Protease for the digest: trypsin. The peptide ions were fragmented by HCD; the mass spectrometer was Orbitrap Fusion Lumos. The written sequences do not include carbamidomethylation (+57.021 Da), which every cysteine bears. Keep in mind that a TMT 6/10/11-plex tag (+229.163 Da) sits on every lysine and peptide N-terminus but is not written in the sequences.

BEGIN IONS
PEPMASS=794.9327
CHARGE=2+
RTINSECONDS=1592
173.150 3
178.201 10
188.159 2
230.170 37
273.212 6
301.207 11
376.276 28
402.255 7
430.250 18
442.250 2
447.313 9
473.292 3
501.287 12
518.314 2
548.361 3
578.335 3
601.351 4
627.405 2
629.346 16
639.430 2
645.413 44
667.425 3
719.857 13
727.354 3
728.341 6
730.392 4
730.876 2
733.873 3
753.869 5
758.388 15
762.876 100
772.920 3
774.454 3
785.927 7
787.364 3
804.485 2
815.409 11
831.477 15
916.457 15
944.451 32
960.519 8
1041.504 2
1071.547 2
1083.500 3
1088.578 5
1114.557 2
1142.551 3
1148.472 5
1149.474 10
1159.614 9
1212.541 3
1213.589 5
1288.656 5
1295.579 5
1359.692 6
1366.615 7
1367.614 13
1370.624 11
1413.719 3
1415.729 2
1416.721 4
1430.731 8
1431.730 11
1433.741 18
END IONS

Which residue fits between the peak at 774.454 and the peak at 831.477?
The two peaks differ by 57.023; this matches glycine (G), residue mass 57.021.

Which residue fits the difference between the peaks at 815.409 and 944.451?
Difference 129.042, in line with glutamate (E) (residue mass 129.043).

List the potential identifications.
AEAQEGEPTAK
Probability: 99%

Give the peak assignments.
645.413 is y4 | 230.170 is whole tag | 944.451 is b7 | 376.276 is y1 | 430.250 is b2 | 629.346 is b4 | 831.477 is y6 | 916.457 is a7 | 758.388 is b5 | 501.287 is b3 | 301.207 is b1 | 815.409 is b6 | 447.313 is y2 | 1159.614 is y9 | 960.519 is y7 | 785.927 is precursor-H2O++ | 402.255 is a2 | 273.212 is a1 | 1088.578 is y8 | 1288.656 is y10 | 1213.589 is b10 | 601.351 is a4 | 730.392 is a5 | 473.292 is a3 | 1142.551 is b9 | 548.361 is y3 | 774.454 is y5 | 1071.547 is y8-NH3 | 1041.504 is b8 | 627.405 is y4-H2O | 1114.557 is a9

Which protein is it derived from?
Peptidyl-prolyl cis-trans isomerase E (Ppie, Q9QZH3), residues 124 to 134.

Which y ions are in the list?
y1, y2, y3, y4, y5, y6, y7, y8, y9 and y10.

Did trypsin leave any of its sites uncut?
The peptide contains none.